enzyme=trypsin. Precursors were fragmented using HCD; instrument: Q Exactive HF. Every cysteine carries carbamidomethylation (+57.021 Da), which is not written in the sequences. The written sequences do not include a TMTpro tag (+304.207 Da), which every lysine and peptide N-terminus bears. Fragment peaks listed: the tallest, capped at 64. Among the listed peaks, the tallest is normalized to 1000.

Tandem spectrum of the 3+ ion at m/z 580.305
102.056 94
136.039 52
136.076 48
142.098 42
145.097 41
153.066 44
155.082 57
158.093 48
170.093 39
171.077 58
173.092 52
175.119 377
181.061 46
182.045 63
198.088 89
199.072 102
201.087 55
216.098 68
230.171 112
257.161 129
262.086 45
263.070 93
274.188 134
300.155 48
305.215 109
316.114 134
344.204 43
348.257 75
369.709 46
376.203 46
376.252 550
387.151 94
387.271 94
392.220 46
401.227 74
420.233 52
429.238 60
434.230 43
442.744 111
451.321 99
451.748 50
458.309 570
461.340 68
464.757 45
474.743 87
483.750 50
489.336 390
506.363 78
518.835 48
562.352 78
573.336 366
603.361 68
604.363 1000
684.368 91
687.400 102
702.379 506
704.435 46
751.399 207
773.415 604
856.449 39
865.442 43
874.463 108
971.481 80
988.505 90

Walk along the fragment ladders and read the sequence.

Converting the precursor at m/z 580.305 (3+) to neutral mass gives 1737.893 Da.

y ladder as read from the C-terminus, with water plus a proton (19.018) as the base:
y1 175.119: +156.101 = R
y2 274.188: +99.069 = V
y3 387.271: +113.083 = L/I
y4 458.309: +71.038 = A
y5 573.336: +115.027 = D
y6 702.379: +129.043 = E
y7 773.415: +71.036 = A
y8 874.463: +101.048 = T
y9 988.505: +114.042 = N
Subtracting the last y ion from MH+: 750.40 = a gap of unknown composition

b series, N-terminal residue first, counted from a proton (1.007):
b1 376.252: +375.245 = A with the terminal +304.21
b2 489.336: +113.084 = L/I
b3 604.363: +115.027 = D
b4 751.399: +147.036 = M(+15.99)
b5 865.442: +114.043 = N

The peptide assignment is ALDM[Oxidation]NTAEDAIVR, for which the calculated mass is 1737.889 Da. The steps do not tell L from I, so the letters chosen there are not shown by the ladders.

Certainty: 0.99
Peak identities: 175.119 y1 | 274.188 y2 | 387.271 y3 | 458.309 y4 | 573.336 y5 | 702.379 y6 | 773.415 y7 | 874.463 y8 | 988.505 y9 | 376.252 b1 | 489.336 b2 | 604.363 b3 | 751.399 b4 | 865.442 b5 | 158.093 y1-17 | 257.161 y2-17 | 684.368 y6-18 | 856.449 y8-18 | 971.481 y9-17 | 687.400 b4-64 | 348.257 a1 | 461.340 a2 | 145.097 int(TA-28) | 155.082 int(TA-18) | 173.092 int(TA) | 198.088 int(NT-18) | 201.087 int(AE) | 216.098 int(NT) | 262.086 int(M[Oxidation]N) | 263.070 int(DM[Oxidation]) | 300.155 int(DAI) | 316.114 int(AED) | 387.151 int(AEDA) | 102.056 imm(E) | 305.215 intact tag